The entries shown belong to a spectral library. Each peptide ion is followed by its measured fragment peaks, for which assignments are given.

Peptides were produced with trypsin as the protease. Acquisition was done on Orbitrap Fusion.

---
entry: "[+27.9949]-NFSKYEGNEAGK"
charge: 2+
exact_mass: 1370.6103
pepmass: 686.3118
MZ: [120.080, 129.101, 130.085, 132.065, 136.075, 147.111, 149.095, 149.105, 149.133, 171.111, 171.222, 186.123, 187.106, 195.959, 197.163, 198.122, 204.114, 204.133, 205.112, 216.133, 226.795, 234.143, 240.096, 261.106, 262.117, 272.102, 275.170, 290.112, 297.117, 305.181, 349.148, 359.134, 368.153, 377.144, 382.196, 404.210, 453.236, 470.206, 481.240, 487.229, 488.226, 498.245, 518.256, 540.726, 541.758, 549.234, 553.790, 561.785, 575.276, 612.880, 615.292, 633.828, 640.321, 650.291, 653.844, 668.305, 676.823, 677.306, 677.805, 704.318, 773.376, 774.379, 775.367, 797.344, 867.381, 872.448, 886.459, 940.489, 941.492, 942.486, 968.414, 995.475, 997.525, 1079.443, 1082.507, 1097.450, 1100.549, 1168.490, 1199.561, 1243.506]
rel_int: [32, 69, 7, 3, 2, 21, 7, 3, 7, 5, 3, 8, 3, 3, 3, 4, 4, 37, 3, 24, 3, 10, 4, 4, 14, 5, 31, 33, 3, 7, 7, 6, 4, 22, 7, 6, 7, 5, 4, 5, 4, 12, 4, 4, 16, 4, 5, 8, 39, 4, 8, 14, 3, 11, 10, 16, 4, 45, 46, 39, 14, 15, 5, 10, 100, 11, 6, 6, 10, 11, 5, 25, 5, 4, 26, 6, 5, 6, 5, 6]
annotation: ["F immonium", "y(1)-H2O", "y(1)-NH3", null, "Y immonium", "y(1)", null, null, null, null, null, "y(2)-H2O", "y(2)-NH3", null, null, "SK-H2O internal", null, "y(2)", null, "SK internal", null, null, null, null, "a(2)", "b(2)-H2O", "y(3)", "b(2)", null, null, "a(3)", "b(3)-H2O", null, "b(3)", null, "y(4)", null, null, null, "b(4)-H2O", null, "y(9)++", "y(5)", null, "y(10)++", "b(9)++", null, null, "y(6)", null, "y(11)++", null, null, "b(5)-H2O", null, "b(5)", null, "prec-H2O++", "prec-H2O++ isotope", "y(7)", null, null, null, "b(6)", "y(8)", null, null, null, null, null, "b(8)", "y(9)", null, "b(9)-H2O", "y(10)", "b(9)", null, "b(10)", null, null]
Confidence: fairly high